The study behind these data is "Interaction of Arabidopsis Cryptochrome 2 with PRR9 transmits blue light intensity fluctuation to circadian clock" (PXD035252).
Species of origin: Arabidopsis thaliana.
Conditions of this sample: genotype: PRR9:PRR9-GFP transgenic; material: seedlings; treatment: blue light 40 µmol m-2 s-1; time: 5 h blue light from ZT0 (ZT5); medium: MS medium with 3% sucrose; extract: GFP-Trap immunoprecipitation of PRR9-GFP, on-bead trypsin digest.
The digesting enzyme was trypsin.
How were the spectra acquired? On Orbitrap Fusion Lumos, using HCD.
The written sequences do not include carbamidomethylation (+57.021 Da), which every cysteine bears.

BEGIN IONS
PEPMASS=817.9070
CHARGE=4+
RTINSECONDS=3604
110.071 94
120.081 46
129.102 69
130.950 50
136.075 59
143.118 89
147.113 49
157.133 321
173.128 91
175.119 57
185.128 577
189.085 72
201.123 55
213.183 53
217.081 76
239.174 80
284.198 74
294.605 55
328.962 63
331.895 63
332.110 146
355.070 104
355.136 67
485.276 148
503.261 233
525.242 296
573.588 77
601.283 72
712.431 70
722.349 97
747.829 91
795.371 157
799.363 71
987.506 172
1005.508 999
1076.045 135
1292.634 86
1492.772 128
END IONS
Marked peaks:
ion	m/z
y1	147.11
y5	601.28
y7	795.37
y9	1005.51
y9²⁺	503.26
y14	1492.77
y20²⁺	1076.05
b2	185.13
b3	284.20
b21³⁺	722.35
y1-H2O	129.10
y9-H2O	987.51
a2	157.13
VT-CO internal	173.13
TS internal	189.09
VT internal	201.12
TD internal	217.08
TDD internal	332.11
H immonium	110.07
Suggested sequence: LAVTDDTSSDLPHSTHVLSSTVPLGHSETHK, 0.90
Formula: C139H222N40O51
Monoisotopic mass: 3267.6008 Da
Error: -0.6 ppm
Matched intensity: 69%
Precursor neutral mass: 3267.599 Da
Order not shown by the fragments: L1-A2, T4-L11, P12-V17, L18-T21, P23-L24, G25-H26, S27-H30